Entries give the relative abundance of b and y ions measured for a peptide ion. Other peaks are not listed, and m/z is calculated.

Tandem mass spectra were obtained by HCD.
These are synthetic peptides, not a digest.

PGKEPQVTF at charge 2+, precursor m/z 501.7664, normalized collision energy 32
• 155.081 → 8 b2
• 166.086 → 100 y1
• 267.134 → 90 y2
• 283.176 → 21 b3
• 319.169 → 11 b6++
• 368.703 → 33 b7++
• 412.219 → 56 b4
• 419.227 → 13 b8++
• 591.314 → 19 y5
• 637.330 → 38 b6
• 720.356 → 15 y6
• 736.399 → 38 b7
• 837.446 → 18 b8
• 905.473 → 18 y8

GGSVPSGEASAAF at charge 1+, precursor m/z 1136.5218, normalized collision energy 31
• 202.082 → 4 b3
• 237.123 → 5 y2
• 301.151 → 16 b4
• 671.299 → 54 b8
• 742.337 → 9 b9
• 829.369 → 9 b10
• 836.378 → 100 y9
• 900.406 → 7 b11
• 935.447 → 10 y10
• 971.443 → 7 b12

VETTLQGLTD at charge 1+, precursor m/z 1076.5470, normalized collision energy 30
• 229.118 → 100 b2
• 235.092 → 53 y2
• 330.166 → 71 b3
• 348.177 → 10 y3
• 405.198 → 3 y4
• 431.214 → 58 b4
• 533.257 → 83 y5
• 544.298 → 78 b5
• 646.341 → 22 y6
• 672.356 → 39 b6
• 729.378 → 81 b7
• 747.388 → 5 y7
• 842.462 → 19 b8
• 943.509 → 7 b9

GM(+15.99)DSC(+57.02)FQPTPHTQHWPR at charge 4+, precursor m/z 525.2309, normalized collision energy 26
• 199.108 → 3 y4+++
• 205.064 → 6 b2
• 272.172 → 4 y2
• 320.091 → 3 b3
• 407.123 → 2 b4
• 419.548 → 9 y10+++
• 458.251 → 3 y3
• 481.241 → 5 y7++
• 529.768 → 51 y8++
• 564.600 → 2 y13+++
• 567.154 → 22 b5
• 580.291 → 6 y9++
• 595.310 → 2 y4
• 628.818 → 100 y10++
• 714.222 → 10 b6
• 766.381 → 6 y12++
• 824.416 → 4 y6
• 961.475 → 2 y7
• 1058.528 → 4 y8